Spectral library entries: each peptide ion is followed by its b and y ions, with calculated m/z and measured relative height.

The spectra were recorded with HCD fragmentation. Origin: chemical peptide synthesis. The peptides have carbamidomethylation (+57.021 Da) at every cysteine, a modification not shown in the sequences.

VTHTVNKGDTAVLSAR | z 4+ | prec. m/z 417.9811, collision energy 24
167.098 ... 25 y3++
175.119 ... 131 y1+
201.123 ... 58 b2+
223.640 ... 137 y4++
246.156 ... 102 y2+
273.174 ... 36 y5++
333.188 ... 1000 y3+
338.182 ... 69 b3+
351.849 ... 9 b10+++
390.722 ... 9 b7++
419.233 ... 9 b8++
439.230 ... 37 b4+
446.272 ... 984 y4+
476.746 ... 91 b9++
523.950 ... 17 y15+++
527.270 ... 123 b10++
538.298 ... 41 b5+
545.341 ... 135 y5+
562.788 ... 606 b11++
612.323 ... 212 b12++
652.341 ... 57 b6+
668.865 ... 9 b13++
780.436 ... 32 b7+
837.458 ... 13 b8+
952.485 ... 48 b9+
1053.532 ... 9 b10+
1124.569 ... 44 b11+

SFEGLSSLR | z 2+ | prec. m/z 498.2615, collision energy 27
175.119 ... 34 y1+
231.637 ... 1 y4++
235.108 ... 530 b2+
288.179 ... 7 y5++
288.203 ... 23 y2+
364.150 ... 84 b3+
375.235 ... 108 y3+
381.211 ... 16 y7++
421.172 ... 49 b4+
454.745 ... 41 y8++
462.267 ... 392 y4+
534.256 ... 20 b5+
575.351 ... 115 y5+
621.288 ... 4 b6+
632.373 ... 759 y6+
708.320 ... 1 b7+
761.415 ... 1000 y7+
908.484 ... 6 y8+

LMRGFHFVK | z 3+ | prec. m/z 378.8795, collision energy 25
147.113 ... 359 y1+
197.128 ... 7 y3++
245.132 ... 7 b2+
246.181 ... 168 y2+
265.658 ... 174 y4++
367.703 ... 11 y6++
371.694 ... 694 b6++
393.250 ... 336 y3+
401.233 ... 11 b3+
445.229 ... 556 b7++
445.753 ... 108 y7++
458.254 ... 17 b4+
494.763 ... 127 b8++
511.274 ... 1000 y8++
530.309 ... 99 y4+
605.323 ... 218 b5+
677.377 ... 7 y5+
734.398 ... 30 y6+
742.382 ... 292 b6+
889.450 ... 47 b7+

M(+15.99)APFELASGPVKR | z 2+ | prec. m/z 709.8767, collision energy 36
175.119 ... 392 y1+
219.080 ... 262 b2+
303.214 ... 48 y2+
414.259 ... 38 y8++
499.335 ... 101 y4+
552.314 ... 54 y10++
556.357 ... 289 y5+
600.840 ... 436 y11++
643.389 ... 738 y6+
714.426 ... 878 y7+
827.510 ... 859 y8+
956.552 ... 798 y9+
1103.621 ... 401 y10+
1200.674 ... 1000 y11+

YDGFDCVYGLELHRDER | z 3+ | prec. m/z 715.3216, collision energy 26
175.119 ... 34 y1+
279.098 ... 307 b2+
304.162 ... 251 y2+
336.119 ... 149 b3+
477.741 ... 15 y7++
483.187 ... 20 b4+
562.794 ... 117 y9++
598.214 ... 43 b5+
644.326 ... 340 y10++
693.860 ... 158 y11++
773.875 ... 403 y12++
831.389 ... 718 y13++
904.923 ... 191 y14++
920.902 ... 51 b15++
933.434 ... 1000 y15++
990.947 ... 455 y16++

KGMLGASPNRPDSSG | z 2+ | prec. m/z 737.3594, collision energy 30
186.124 ... 87 b2+
317.164 ... 161 b3+
430.248 ... 382 b4+
462.183 ... 146 y5+
487.270 ... 119 b5+
506.771 ... 44 b10++
558.307 ... 233 b6+
612.811 ... 618 b12++
618.284 ... 70 y6+
645.339 ... 242 b7+
656.327 ... 76 b13++
699.843 ... 177 b14++
829.380 ... 564 y8+
916.412 ... 421 y9+
987.449 ... 228 y10+
1012.536 ... 86 b10+
1044.470 ... 1000 y11+
1157.555 ... 321 y12+
1288.595 ... 85 y13+
1345.616 ... 256 y14+

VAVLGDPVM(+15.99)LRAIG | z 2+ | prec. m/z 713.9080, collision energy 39
171.113 ... 1000 b2+
189.123 ... 13 y2+
260.160 ... 3 y3+
270.181 ... 444 b3+
383.265 ... 11 b4+
416.262 ... 69 y4+
436.755 ... 56 y8++
440.287 ... 7 b5+
529.346 ... 87 y5+
555.314 ... 23 b6+
584.331 ... 5 b11++
664.374 ... 4 y13++
676.381 ... 70 y6+
676.392 ... 70 b13++
775.449 ... 35 y7+
872.502 ... 393 y8+
898.470 ... 6 b9+
987.529 ... 31 y9+
1044.551 ... 128 y10+
1157.635 ... 50 y11+
1256.703 ... 7 y12+

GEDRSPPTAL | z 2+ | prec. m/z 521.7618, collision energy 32
132.102 ... 746 y1+
187.071 ... 141 b2+
203.139 ... 673 y2+
273.119 ... 11 b5++
302.098 ... 15 b3+
304.187 ... 12 y3+
321.646 ... 712 b6++
370.172 ... 279 b7++
401.239 ... 100 y4+
420.696 ... 199 b8++
456.215 ... 180 b9++
458.199 ... 197 b4+
498.292 ... 154 y5+
545.231 ... 431 b5+
642.284 ... 144 b6+
739.337 ... 33 b7+
741.425 ... 31 y7+
840.385 ... 1000 b8+
856.452 ... 120 y8+
911.422 ... 728 b9+

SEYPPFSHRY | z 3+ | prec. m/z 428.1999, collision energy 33
182.081 ... 22 y1+
217.082 ... 284 b2+
238.124 ... 8 y3++
281.640 ... 11 y4++
338.182 ... 33 y2+
355.174 ... 22 y5++
380.145 ... 16 b3+
403.701 ... 450 y6++
452.227 ... 695 y7++
475.241 ... 68 y3+
477.198 ... 16 b4+
533.759 ... 7 y8++
562.273 ... 288 y4+
709.342 ... 293 y5+
806.394 ... 1000 y6+
903.447 ... 59 y7+

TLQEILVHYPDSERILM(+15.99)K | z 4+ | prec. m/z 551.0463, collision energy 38
147.113 ... 325 y1+
215.139 ... 582 b2+
294.148 ... 170 y2+
343.198 ... 43 b3+
446.750 ... 207 y7++
468.903 ... 233 y11+++
501.926 ... 35 y12+++
520.316 ... 35 y4+
539.620 ... 36 y13+++
552.790 ... 454 y9++
620.329 ... 39 y15+++
634.321 ... 335 y10++
702.851 ... 353 y11++
752.385 ... 142 y12++
808.927 ... 108 y13++
865.469 ... 98 y14++
892.492 ... 174 y7+
897.973 ... 53 b15++
929.990 ... 36 y15++
1007.519 ... 82 y8+
1104.572 ... 1000 y9+
1267.635 ... 210 y10+
1404.694 ... 35 y11+

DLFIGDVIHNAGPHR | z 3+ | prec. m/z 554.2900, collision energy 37
175.119 ... 256 y1+
229.118 ... 720 b2+
312.178 ... 17 y2+
326.170 ... 11 y6++
376.187 ... 186 b3+
394.699 ... 551 y7++
409.231 ... 96 y3+
451.241 ... 177 y8++
466.252 ... 275 y4+
500.775 ... 143 y9++
537.289 ... 293 y5+
558.289 ... 69 y10++
586.800 ... 610 y11++
643.342 ... 311 y12++
651.332 ... 760 y6+
716.876 ... 152 y13++
788.391 ... 1000 y7+
901.475 ... 367 y8+
1000.544 ... 64 y9+
1010.531 ... 15 b9+
1115.570 ... 35 y10+
1172.592 ... 214 y11+

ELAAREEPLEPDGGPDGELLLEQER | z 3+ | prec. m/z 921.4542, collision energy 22
175.119 ... 39 y1+
243.134 ... 39 b2+
304.162 ... 33 y2+
314.171 ... 10 b3+
400.201 ... 6 b7++
432.220 ... 80 y3+
448.727 ... 16 b8++
505.269 ... 28 b9++
561.263 ... 159 y4+
569.791 ... 97 b10++
618.317 ... 8 b11++
649.833 ... 174 y11++
670.352 ... 8 b6+
674.347 ... 174 y5+
678.344 ... 55 y12++
704.341 ... 14 b13++
706.854 ... 55 y13++
732.852 ... 50 b14++
781.378 ... 51 b15++
787.431 ... 140 y6+
799.394 ... 161 b7+
812.894 ... 1000 y15++
838.892 ... 12 b16++
867.402 ... 23 b17++
877.416 ... 69 y16++
896.447 ... 21 b8+
900.515 ... 113 y7+
931.924 ... 52 b18++
982.484 ... 90 y18++
988.466 ... 57 b19++
1009.531 ... 97 b9+
1029.557 ... 26 y8+
1045.008 ... 59 b20++
1086.579 ... 60 y9+
1101.550 ... 37 b21++
1138.574 ... 494 b10+
1166.071 ... 11 b22++
1201.606 ... 12 y10+
1260.614 ... 24 y23++
1298.659 ... 76 y11+
1350.654 ... 35 b12+
1355.680 ... 15 y12+
1407.675 ... 29 b13+
1412.702 ... 29 y13+
1464.697 ... 52 b14+
1624.781 ... 79 y15+

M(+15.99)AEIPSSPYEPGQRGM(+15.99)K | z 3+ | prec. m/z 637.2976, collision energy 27
147.113 ... 31 y1+
219.080 ... 246 b2+
348.122 ... 334 b3+
395.205 ... 66 y7++
459.727 ... 7 y8++
461.206 ... 135 b4+
507.271 ... 6 y4+
589.785 ... 114 y10++
633.301 ... 72 y11++
676.817 ... 27 y12++
692.351 ... 10 y6+
725.343 ... 1000 y13++
732.323 ... 12 b7+
781.885 ... 179 y14++
789.404 ... 140 y7+
846.406 ... 76 y15++
881.925 ... 40 y16++
918.446 ... 23 y8+
1081.510 ... 8 y9+
1178.562 ... 42 y10+
1265.594 ... 6 y11+